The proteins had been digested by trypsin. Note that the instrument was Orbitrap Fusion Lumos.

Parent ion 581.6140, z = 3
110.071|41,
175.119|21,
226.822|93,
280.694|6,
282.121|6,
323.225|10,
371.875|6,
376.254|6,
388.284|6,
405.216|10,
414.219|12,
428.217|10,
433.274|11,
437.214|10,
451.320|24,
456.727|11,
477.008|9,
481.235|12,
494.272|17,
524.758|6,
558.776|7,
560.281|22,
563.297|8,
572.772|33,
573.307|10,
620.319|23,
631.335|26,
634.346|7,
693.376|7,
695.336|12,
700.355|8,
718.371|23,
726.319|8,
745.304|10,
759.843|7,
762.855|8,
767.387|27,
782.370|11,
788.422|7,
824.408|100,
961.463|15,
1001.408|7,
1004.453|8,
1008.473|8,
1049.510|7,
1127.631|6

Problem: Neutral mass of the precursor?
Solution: From (m/z − 1.00728) × 3 we get 1741.820 Da.

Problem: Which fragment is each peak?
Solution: y1 (175.119) | y5 (563.297) | y6 (620.319) | y7 (767.387) | y8 (824.408) | y9 (961.463) | y9^2 (481.235) | y10^2 (524.758) | b1 (376.254) | b2 (433.274) | b4 (695.336) | b5 (782.370) | b4-64 (631.335) | b5-64 (718.371) | b12-18^2 (726.319) | parent-64^3 (560.281) | int SHG (282.121) | imm H (110.071)

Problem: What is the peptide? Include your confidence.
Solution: (+304.21)-AGM(+15.99)DSHGFGMASVR
Match probability: 99%
Lower-ranked matches: -

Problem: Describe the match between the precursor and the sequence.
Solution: The deviation from the calculated m/z of 581.6140 is +0.1 ppm.

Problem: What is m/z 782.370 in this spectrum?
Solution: m/z 782.370 = b5; the first 5 residues (AGMDS), charge 1+.